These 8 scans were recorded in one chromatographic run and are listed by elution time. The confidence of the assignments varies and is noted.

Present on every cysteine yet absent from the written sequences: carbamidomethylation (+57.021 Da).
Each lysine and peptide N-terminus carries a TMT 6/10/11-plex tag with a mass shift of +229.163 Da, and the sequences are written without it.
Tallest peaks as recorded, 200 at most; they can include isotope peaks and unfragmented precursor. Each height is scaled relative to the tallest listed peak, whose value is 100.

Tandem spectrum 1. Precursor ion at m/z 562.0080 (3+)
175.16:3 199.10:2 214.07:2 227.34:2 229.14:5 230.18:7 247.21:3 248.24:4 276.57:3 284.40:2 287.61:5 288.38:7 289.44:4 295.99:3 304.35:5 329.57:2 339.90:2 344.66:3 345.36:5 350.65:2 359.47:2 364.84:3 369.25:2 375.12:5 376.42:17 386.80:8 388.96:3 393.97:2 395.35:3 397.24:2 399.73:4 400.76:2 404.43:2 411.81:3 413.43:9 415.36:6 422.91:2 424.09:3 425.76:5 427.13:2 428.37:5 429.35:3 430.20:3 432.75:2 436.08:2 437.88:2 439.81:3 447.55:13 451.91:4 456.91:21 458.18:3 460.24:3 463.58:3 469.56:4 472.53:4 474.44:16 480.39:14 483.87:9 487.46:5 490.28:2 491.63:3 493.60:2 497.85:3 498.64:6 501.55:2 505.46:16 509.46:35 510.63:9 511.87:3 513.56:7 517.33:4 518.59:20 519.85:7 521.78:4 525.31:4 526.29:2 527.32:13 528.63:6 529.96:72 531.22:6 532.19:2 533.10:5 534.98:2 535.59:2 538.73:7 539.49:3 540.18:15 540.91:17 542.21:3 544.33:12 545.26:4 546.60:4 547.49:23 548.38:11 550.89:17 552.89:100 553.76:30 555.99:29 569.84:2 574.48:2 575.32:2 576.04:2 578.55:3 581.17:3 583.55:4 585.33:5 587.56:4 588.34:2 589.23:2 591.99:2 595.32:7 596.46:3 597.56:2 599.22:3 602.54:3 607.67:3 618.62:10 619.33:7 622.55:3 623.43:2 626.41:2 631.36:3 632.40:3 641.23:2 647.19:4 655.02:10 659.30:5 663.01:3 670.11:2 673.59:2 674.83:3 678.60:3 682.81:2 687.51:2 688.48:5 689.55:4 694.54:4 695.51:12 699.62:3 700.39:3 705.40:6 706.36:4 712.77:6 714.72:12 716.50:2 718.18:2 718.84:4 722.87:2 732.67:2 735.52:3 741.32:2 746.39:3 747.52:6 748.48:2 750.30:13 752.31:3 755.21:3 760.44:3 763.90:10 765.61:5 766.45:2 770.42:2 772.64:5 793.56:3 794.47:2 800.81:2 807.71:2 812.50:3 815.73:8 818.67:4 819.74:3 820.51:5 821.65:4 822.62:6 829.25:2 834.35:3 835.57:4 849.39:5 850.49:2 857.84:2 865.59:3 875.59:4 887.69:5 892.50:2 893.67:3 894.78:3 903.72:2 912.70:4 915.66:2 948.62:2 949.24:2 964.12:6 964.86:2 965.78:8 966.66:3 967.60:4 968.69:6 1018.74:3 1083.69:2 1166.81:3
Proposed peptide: SR(me)SPTPPSIAAK (good)
Modifications: methylation on R2 | Theoretical neutral mass: 1683.0085 Da | Source protein: Titin (Ttn, A2ASS6) | Residues: 262-273
Fragment ions:
376.42: y1
447.55: y2
456.91: y7++ or y11+++
483.87: b7++
487.46: b2
518.59: y3
527.32: b8++
555.99: y9++
655.02: b11++
772.64: b5
815.73: y6
1166.81: b9

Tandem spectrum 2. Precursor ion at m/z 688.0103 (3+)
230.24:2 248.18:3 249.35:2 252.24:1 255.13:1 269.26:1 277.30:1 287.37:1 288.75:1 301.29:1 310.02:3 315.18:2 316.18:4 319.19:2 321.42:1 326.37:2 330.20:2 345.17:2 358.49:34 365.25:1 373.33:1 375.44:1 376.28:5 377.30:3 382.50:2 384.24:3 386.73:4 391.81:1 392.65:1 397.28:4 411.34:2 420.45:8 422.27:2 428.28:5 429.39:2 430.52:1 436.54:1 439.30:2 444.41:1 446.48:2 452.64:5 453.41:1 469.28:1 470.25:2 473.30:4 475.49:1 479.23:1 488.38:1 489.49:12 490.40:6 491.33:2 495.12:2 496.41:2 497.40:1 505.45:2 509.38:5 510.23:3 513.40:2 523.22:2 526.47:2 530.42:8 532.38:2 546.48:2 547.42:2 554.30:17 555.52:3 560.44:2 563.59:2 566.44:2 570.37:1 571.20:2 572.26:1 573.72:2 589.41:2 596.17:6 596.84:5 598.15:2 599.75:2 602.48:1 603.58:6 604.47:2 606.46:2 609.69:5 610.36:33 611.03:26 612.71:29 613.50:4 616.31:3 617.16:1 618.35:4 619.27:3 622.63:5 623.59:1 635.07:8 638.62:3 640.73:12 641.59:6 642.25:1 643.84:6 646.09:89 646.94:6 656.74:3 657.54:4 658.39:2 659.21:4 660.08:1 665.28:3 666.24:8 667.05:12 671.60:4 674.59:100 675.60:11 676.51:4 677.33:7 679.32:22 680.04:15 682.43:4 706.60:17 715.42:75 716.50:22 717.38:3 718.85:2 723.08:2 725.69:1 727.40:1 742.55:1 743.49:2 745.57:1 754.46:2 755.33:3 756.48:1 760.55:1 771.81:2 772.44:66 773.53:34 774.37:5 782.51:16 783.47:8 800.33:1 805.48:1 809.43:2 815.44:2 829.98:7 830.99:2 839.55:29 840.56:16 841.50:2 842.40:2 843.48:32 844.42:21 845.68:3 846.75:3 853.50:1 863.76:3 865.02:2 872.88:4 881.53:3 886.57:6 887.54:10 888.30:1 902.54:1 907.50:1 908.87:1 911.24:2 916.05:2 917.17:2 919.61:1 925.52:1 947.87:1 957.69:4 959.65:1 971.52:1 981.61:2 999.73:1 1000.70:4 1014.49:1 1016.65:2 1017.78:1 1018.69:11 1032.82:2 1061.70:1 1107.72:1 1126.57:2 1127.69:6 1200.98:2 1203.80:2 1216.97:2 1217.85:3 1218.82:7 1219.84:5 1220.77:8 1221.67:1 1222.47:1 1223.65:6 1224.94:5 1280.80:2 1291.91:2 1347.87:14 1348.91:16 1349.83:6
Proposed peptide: GPP(ox)GPMGPP(ox)GLAGPP(ox)GESGR (tentative); or GPP(ox)GPMGP(ox)PGLAGPP(ox)GESGR (speculative); or GPPGPM(ox)GPP(ox)GLAGPP(ox)GESGR (speculative)
Fragment ions (first sequence):
319.19: y3
358.49: y7++
384.24: b2
554.30: b4
610.36: b11++
612.71: y13++
618.35: y6
640.73: y14++
646.09: b12++
674.59: b13++
706.60: y15++
715.42: y7
716.50: y7 isotope
772.44: y8
773.53: y8 isotope
782.51: b6
839.55: b7
840.56: b7 isotope
843.48: y9
844.42: y9 isotope
1223.65: y13
1347.87: b13

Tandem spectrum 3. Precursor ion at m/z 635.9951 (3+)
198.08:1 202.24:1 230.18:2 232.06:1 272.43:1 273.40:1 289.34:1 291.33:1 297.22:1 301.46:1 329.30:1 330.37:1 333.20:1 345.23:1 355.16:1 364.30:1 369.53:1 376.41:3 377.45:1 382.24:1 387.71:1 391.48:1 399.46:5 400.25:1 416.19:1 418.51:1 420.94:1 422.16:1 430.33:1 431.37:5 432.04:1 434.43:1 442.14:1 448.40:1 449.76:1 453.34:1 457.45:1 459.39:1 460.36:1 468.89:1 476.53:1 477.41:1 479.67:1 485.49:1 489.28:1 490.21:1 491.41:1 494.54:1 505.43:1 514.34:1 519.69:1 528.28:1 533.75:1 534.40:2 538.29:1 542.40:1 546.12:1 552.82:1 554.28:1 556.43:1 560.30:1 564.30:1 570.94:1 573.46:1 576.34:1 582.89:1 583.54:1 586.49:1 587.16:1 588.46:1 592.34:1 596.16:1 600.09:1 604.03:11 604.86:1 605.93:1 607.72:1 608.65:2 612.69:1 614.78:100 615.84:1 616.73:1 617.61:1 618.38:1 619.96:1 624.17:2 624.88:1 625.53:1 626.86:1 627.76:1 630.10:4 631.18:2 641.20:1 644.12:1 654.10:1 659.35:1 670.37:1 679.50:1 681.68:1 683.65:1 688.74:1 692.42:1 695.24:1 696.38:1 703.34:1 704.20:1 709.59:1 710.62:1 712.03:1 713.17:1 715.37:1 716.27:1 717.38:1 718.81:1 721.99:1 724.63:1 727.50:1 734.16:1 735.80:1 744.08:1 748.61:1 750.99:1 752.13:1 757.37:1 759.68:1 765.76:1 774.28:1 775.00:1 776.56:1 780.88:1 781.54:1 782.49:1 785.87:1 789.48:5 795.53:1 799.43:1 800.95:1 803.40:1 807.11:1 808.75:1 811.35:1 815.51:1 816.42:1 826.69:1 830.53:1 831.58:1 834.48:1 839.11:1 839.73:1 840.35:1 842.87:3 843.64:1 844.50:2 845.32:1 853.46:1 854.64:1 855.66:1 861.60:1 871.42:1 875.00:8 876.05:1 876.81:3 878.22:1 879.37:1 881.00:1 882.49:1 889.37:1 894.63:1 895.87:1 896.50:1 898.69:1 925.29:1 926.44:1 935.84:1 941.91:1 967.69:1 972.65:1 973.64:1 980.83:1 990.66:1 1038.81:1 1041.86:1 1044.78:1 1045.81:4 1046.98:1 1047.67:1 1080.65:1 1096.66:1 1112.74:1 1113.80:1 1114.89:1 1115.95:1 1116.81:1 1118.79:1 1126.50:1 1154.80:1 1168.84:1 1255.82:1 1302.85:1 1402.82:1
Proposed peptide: VCVQTVESGAM(ox)TK with a sodium ion in place of a proton (+21.982 Da) (unlocalised) (tentative)
Fragment ions:
534.40: b7++
630.10: p-H2O+++
789.48: y12++

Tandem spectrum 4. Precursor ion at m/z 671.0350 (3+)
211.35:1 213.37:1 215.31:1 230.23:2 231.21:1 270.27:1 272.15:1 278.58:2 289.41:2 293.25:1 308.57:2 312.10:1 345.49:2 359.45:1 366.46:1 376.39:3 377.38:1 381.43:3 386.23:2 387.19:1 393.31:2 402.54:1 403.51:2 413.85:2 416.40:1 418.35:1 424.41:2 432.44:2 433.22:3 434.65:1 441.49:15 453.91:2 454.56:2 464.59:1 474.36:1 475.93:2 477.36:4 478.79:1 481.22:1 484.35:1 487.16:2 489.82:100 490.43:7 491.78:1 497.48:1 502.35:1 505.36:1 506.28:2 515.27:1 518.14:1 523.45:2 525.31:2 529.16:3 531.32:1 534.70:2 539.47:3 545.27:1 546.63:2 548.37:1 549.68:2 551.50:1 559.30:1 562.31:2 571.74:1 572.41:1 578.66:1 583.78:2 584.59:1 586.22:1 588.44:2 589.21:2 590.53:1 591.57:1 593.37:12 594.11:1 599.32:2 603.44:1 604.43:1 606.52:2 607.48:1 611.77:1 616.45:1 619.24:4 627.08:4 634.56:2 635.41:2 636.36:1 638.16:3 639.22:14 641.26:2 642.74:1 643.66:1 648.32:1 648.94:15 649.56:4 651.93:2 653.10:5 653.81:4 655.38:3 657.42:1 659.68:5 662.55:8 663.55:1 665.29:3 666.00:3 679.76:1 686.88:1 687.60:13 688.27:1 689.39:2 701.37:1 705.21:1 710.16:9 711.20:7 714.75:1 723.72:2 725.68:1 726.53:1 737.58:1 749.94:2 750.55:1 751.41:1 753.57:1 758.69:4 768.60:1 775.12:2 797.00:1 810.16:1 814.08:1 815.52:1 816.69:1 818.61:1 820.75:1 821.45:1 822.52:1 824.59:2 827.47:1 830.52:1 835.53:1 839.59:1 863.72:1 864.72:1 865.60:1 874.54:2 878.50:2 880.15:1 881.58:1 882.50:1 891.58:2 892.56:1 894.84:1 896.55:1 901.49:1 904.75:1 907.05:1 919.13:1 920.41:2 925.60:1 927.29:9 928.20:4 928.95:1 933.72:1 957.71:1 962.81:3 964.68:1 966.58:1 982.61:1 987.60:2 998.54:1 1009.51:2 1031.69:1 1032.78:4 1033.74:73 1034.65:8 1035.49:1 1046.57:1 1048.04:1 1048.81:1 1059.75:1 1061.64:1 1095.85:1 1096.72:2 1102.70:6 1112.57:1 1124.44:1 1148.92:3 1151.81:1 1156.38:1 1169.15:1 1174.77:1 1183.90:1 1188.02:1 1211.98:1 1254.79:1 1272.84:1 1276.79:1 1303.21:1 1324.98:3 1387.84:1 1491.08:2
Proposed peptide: YAENRN(deam)AFGAPLTK (good); or YAEN(deam)RNAFGAPLTK (speculative)
Modifications: deamidation on N6 | Theoretical neutral mass: 2010.0940 Da | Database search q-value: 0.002 | Source protein: Short-chain specific acyl-CoA dehydrogenase, mitochondrial (Acads, Q07417) | Residues: 293-306
Fragment ions (first sequence):
376.39: y1
432.44: b5++
477.36: y2
489.82: b6++
593.37: b3
653.10: y10++
687.60: y4
689.39: b4-H2O
710.16: y11++
758.69: y5
962.81: y7
1033.74: y8
1034.65: y8 isotope

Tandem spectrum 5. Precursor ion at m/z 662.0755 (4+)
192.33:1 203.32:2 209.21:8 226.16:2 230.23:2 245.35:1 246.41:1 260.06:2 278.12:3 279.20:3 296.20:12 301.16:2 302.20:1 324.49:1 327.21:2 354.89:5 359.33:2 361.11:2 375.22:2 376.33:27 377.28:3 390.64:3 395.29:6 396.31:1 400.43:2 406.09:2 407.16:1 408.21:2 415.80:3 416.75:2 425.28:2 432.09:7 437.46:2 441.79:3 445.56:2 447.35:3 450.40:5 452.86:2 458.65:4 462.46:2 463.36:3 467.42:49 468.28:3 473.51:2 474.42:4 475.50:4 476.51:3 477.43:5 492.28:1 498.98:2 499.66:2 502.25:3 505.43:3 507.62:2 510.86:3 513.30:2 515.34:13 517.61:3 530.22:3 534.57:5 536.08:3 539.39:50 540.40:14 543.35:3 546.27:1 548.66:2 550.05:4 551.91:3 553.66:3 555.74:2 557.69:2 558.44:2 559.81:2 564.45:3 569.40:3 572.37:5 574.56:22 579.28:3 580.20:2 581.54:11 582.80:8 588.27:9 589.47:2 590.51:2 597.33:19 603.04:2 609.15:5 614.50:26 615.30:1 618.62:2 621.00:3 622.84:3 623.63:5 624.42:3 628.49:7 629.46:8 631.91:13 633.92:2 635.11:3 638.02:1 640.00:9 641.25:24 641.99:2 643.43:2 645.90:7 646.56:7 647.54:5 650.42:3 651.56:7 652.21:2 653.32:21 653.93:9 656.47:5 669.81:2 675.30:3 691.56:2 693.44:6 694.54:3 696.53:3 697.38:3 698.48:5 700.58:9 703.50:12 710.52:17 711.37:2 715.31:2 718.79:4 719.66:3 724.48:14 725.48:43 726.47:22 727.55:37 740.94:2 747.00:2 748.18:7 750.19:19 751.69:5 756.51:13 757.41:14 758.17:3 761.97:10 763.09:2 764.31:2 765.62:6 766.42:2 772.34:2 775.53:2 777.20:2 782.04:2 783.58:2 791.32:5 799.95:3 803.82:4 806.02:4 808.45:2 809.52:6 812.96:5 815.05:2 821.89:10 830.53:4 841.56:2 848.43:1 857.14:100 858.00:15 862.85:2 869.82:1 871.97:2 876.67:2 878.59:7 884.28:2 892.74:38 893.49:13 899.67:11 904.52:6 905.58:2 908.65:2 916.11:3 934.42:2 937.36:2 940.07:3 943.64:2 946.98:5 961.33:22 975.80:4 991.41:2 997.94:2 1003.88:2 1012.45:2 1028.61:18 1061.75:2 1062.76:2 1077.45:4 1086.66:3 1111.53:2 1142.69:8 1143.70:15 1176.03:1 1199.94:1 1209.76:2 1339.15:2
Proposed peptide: AVVEFEVNEDDVDAHWYK, carrying a sodium ion in place of a proton (+21.982 Da) at an undetermined site (good)
Source protein: Titin (Ttn, A2ASS6) | Residues: 3170-3187
Fragment ions:
376.33: y1
377.28: y1 isotope
467.42: y5++
539.39: y2
540.40: y2 isotope
574.56: y7++
581.54: y12+++
628.49: b4
631.91: y8++
725.48: y3
726.47: y3 isotope
750.19: b11++
757.41: b5-H2O
821.89: y11++
857.14: b13++
892.74: b14++
904.52: b6
905.58: b6 isotope
961.33: b15++

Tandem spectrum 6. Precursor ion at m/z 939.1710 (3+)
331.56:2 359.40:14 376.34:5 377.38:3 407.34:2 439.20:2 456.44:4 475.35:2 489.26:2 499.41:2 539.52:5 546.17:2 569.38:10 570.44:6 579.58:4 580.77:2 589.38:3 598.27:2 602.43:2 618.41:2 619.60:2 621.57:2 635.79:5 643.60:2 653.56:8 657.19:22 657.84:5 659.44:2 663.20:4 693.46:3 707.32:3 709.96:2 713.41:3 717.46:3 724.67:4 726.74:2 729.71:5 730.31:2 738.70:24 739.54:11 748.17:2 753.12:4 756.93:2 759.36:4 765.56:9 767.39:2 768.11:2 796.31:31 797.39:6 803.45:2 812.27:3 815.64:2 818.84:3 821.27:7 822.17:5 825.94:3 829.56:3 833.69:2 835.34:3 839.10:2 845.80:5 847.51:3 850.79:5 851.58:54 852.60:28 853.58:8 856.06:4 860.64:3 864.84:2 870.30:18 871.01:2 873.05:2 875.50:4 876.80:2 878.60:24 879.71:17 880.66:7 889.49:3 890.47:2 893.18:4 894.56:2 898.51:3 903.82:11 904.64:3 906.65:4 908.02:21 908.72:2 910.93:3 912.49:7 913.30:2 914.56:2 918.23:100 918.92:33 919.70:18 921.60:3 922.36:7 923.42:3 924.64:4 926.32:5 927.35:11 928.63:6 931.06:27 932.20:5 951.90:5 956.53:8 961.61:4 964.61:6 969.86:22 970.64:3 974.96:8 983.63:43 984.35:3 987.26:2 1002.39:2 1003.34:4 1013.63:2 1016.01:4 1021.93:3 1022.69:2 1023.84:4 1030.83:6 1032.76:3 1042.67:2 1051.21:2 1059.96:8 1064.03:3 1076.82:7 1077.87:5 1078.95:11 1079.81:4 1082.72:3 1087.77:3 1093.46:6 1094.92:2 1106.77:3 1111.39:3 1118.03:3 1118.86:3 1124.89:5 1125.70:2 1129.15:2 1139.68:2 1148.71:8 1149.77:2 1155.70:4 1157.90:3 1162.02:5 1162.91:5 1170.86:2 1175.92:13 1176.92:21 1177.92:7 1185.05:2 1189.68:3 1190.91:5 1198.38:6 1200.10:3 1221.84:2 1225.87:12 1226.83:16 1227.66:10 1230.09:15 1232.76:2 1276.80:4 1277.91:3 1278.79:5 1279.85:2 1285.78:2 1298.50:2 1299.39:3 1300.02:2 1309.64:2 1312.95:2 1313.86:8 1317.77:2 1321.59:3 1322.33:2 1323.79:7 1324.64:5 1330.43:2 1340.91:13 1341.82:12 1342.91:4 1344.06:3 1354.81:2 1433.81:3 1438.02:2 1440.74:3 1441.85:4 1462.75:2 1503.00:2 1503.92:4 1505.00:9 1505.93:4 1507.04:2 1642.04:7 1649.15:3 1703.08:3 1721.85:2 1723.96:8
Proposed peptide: EPIPVLPTVHYN(deam)M(ox)GGIPTNYK (good)
Modifications: deamidation on N12 and oxidation on M13 | Theoretical neutral mass: 2814.5032 Da | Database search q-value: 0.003 | Source protein: Succinate dehydrogenase [ubiquinone] flavoprotein subunit, mitochondrial (Sdha, Q8K2B3) | Residues: 398-418
Fragment ions:
359.40: b1
456.44: b2
539.52: y2
569.38: b3
653.56: y3
657.19: b10++
738.70: b11++
765.56: b5
796.31: b12++
851.58: y5
852.60: y5 isotope
878.60: b6
879.71: b6 isotope
969.86: y15++
1076.82: b8
1077.87: b8 isotope
1078.95: y8
1079.81: y8 isotope
1175.92: b9
1225.87: y9
1312.95: b10
1340.91: y10
1341.82: y10 isotope
1503.92: y11

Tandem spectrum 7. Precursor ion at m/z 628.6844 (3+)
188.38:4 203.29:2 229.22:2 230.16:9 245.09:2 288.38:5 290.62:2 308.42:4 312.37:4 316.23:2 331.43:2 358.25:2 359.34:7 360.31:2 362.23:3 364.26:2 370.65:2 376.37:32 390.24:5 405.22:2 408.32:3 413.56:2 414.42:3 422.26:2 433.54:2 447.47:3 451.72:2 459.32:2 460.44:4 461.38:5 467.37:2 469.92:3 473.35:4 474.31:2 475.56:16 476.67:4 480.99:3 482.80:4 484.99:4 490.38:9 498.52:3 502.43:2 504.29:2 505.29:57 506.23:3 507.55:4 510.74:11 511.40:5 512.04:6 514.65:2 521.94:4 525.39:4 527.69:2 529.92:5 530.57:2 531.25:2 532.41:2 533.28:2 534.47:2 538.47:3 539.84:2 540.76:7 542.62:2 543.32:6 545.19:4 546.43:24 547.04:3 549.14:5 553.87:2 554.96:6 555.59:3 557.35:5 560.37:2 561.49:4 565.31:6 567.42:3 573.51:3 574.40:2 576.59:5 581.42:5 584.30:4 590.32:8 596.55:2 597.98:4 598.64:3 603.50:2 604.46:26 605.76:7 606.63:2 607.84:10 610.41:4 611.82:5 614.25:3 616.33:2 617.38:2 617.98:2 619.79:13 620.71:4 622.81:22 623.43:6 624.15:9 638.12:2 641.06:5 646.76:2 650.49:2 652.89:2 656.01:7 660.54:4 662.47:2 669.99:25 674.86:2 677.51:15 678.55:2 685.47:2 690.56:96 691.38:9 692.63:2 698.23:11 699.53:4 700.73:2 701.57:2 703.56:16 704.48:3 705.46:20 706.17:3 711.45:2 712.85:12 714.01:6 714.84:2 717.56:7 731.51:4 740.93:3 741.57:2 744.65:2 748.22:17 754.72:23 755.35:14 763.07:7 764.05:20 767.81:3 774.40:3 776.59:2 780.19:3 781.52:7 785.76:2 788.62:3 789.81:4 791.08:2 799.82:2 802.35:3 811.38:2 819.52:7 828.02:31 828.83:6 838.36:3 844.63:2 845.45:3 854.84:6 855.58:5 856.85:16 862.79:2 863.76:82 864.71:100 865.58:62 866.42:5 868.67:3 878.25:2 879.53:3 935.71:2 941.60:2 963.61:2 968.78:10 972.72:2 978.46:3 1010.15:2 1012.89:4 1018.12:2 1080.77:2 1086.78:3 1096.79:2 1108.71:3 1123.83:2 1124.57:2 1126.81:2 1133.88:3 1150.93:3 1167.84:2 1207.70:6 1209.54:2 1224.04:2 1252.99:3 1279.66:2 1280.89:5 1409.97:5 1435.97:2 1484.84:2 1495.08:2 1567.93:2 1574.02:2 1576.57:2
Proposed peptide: none found

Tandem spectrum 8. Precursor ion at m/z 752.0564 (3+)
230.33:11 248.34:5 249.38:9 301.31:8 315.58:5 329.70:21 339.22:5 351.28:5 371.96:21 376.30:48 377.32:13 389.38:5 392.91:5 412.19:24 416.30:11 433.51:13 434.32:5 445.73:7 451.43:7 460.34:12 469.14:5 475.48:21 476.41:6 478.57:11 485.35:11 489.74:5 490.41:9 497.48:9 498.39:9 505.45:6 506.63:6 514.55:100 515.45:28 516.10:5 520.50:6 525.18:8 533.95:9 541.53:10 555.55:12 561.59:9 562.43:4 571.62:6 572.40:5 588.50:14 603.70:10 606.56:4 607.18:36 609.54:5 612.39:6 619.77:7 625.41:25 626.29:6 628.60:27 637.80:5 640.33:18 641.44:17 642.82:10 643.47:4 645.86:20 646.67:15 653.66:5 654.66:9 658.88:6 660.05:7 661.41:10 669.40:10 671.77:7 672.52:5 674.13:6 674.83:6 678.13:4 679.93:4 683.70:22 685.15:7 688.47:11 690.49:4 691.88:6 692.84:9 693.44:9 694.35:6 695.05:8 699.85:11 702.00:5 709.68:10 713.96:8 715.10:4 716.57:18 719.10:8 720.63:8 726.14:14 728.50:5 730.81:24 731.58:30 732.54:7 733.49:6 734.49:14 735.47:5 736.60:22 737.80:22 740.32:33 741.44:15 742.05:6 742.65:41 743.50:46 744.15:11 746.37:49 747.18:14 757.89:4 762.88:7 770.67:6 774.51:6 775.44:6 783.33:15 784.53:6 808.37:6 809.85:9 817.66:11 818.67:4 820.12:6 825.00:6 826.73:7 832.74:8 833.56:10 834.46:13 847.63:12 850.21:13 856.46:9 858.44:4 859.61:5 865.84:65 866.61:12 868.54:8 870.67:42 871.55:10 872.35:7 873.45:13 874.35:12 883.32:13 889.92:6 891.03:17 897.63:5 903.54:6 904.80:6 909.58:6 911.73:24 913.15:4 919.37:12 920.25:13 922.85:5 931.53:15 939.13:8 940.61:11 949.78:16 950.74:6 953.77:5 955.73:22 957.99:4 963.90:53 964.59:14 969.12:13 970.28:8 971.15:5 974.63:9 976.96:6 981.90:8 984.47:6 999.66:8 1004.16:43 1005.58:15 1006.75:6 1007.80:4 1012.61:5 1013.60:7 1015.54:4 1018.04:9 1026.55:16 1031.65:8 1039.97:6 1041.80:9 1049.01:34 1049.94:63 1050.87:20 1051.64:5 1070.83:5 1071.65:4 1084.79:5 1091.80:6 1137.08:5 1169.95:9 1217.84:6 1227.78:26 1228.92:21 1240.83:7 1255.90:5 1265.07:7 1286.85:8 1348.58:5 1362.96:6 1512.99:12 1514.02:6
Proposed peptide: VSVPEEELDAMLQEGK and a sodium ion in place of a proton (+21.982 Da), position not fixed by the fragments (good)
Source protein: Myosin regulatory light chain 2, atrial isoform (Myl7, Q9QVP4) | Residues: 67-82
Fragment ions:
301.31: a1
376.30: y1
377.32: y1 isotope
416.30: b2
433.51: y2
434.32: y2 isotope
497.48: b3-H2O
514.55: y7++
612.39: b4
628.60: y9++
746.37: p-H2O+++
870.67: b6 or y13++
920.25: y14++
963.90: y15++
999.66: b7
1227.78: b9
1228.92: b9 isotope
1255.90: y9

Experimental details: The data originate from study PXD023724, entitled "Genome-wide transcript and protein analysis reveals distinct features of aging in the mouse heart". This one is from Mus musculus. The sample: strain: Diversity Outbred; material: heart; mixed in run: 10 mice of ages 6, 12 and 18 months, both sexes. The sample was digested using trypsin. Spectra from Orbitrap Fusion, fragmentation method CID. MS2 resolution: low (0.5 m/z tolerance).